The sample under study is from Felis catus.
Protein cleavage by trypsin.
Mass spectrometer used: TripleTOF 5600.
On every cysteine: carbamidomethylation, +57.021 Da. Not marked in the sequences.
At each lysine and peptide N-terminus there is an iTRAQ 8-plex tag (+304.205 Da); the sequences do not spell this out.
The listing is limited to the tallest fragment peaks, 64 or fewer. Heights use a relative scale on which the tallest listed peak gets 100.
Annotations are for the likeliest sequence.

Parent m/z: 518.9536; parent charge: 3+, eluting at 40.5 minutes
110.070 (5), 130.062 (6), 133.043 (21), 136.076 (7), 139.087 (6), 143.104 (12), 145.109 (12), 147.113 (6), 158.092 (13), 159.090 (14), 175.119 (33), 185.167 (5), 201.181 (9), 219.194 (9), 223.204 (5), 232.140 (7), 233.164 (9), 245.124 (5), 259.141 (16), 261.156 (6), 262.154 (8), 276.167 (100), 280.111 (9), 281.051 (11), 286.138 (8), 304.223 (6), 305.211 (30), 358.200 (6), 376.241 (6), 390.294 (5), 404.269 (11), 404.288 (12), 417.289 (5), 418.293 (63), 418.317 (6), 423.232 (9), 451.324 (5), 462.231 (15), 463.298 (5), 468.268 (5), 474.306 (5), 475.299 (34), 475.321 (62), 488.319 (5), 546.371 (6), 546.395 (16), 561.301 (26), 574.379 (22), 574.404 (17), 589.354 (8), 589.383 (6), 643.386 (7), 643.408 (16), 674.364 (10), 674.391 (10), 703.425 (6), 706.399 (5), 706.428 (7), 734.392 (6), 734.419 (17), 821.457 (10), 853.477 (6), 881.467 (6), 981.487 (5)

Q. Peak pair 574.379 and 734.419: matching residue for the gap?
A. The step is 160.040; cysteine (C) with carbamidomethylation has residue mass 160.031 and matches it.

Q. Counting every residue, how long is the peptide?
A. It has 11 residues.

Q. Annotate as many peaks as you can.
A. 175.12 -> y1, 276.17 -> y2, 462.23 -> y4, 561.30 -> y5, 674.39 -> y6, 821.46 -> y7, 981.49 -> y8, 418.29 -> b1, 475.32 -> b2, 574.38 -> b3, 734.42 -> b4, 158.09 -> y1-17, 259.14 -> y2-17, 390.29 -> a1, 546.40 -> a3, 706.43 -> a4, 286.14 -> internal-VAD, 133.04 -> C(cam) immonium, 305.21 -> cleaved tag

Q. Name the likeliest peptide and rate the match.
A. LGVCFLVADTR (0.99)

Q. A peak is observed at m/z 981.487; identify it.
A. m/z 981.487 represents y8, namely the last 8 residues (CFLVADTR), charge 1+.

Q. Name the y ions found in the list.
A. y1, y2, y4, y5, y6, y7 and y8.

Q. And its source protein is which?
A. Ubiquitin-like modifier-activating enzyme 7 (UBE1L, G3XKQ8), residues 142 to 152 (not unique: other genes encoding it, 1).